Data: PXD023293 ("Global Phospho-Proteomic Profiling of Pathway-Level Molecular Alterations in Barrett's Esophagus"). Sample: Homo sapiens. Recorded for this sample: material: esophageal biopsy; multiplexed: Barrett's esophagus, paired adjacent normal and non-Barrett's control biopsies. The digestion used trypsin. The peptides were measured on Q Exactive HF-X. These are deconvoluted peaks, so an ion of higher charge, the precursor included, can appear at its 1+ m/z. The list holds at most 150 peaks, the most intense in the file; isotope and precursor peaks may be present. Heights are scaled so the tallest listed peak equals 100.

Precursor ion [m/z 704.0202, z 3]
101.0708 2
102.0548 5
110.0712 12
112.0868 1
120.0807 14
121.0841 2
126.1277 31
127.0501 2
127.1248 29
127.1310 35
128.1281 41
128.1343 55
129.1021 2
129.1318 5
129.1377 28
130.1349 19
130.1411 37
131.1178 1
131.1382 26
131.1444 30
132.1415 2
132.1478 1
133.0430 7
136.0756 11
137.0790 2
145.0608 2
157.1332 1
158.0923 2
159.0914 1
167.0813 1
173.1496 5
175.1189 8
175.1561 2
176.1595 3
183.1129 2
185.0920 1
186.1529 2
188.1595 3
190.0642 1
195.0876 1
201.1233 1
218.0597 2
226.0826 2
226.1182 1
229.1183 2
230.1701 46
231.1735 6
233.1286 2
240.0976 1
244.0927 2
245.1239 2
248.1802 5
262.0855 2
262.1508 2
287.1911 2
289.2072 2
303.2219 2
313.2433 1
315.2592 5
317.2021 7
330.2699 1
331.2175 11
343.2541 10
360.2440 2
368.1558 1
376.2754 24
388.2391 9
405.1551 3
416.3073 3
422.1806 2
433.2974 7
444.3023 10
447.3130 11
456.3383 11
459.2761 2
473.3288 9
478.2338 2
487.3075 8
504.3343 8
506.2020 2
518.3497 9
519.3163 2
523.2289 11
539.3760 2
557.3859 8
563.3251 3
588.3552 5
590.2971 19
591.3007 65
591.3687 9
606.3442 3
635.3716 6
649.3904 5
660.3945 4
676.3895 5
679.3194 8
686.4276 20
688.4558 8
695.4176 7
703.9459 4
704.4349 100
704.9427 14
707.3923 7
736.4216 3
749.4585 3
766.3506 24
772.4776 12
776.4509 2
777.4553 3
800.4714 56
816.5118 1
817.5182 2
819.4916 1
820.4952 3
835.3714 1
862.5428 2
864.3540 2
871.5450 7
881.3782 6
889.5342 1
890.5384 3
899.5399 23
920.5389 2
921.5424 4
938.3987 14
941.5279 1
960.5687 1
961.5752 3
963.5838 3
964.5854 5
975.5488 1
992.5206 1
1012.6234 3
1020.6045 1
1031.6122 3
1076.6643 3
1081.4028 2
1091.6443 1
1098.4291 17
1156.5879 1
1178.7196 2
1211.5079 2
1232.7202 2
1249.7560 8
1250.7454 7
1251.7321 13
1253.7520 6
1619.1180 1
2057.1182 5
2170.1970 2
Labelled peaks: 175.1189 (y1), 262.1508 (y2), 422.1806 (y3), 523.2289 (y4), 679.3194 (y6), 766.3506 (y7), 881.3782 (y8), 938.3987 (y9), 1098.4291 (y10), 1211.5079 (y11), 343.2541 (b1), 456.3383 (b2), 557.3859 (b3), 686.4276 (b4), 800.4714 (b5), 899.5399 (b6), 1012.6234 (b7), 158.0923 (y1-17), 245.1239 (y2-17), 405.1551 (y3-17), 506.2020 (y4-17), 864.3540 (y8-17), 1081.4028 (y10-17), 539.3760 (b3-18), 315.2592 (a1), 772.4776 (a5), 871.5450 (a6), 102.0548 (immonium E), 112.0868 (immonium R-17), 133.0430 (immonium C(cam)), 230.1701 (tag ion), 126.1277 (reporter ion), 127.1248 (reporter ion), 127.1310 (reporter ion), 128.1281 (reporter ion), 128.1343 (reporter ion), 129.1318 (reporter ion), 129.1377 (reporter ion), 130.1349 (reporter ion), 130.1411 (reporter ion), 131.1382 (reporter ion), 131.1444 (reporter ion), 132.1415 (reporter ion isotope), 132.1478 (reporter ion isotope), 231.1735 (tag ion isotope)
Ranking: {"[TMT6plex]-ILTENVIC[Carbamidomethyl]GN[Deamidated]SGVTC[Carbamidomethyl]SR": "almost certain"}
PTMs: a TMT 6/10/11-plex tag on the N-terminus, carbamidomethylation on C8, deamidation on N10 and carbamidomethylation on C15
Monoisotopic mass: 2109.0397 Da
Precursor mass error: -0.5 ppm
Bond coverage: 15 of 16
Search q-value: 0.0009
Protein's organism: Homo sapiens
Precursor neutral mass: 2109.039 Da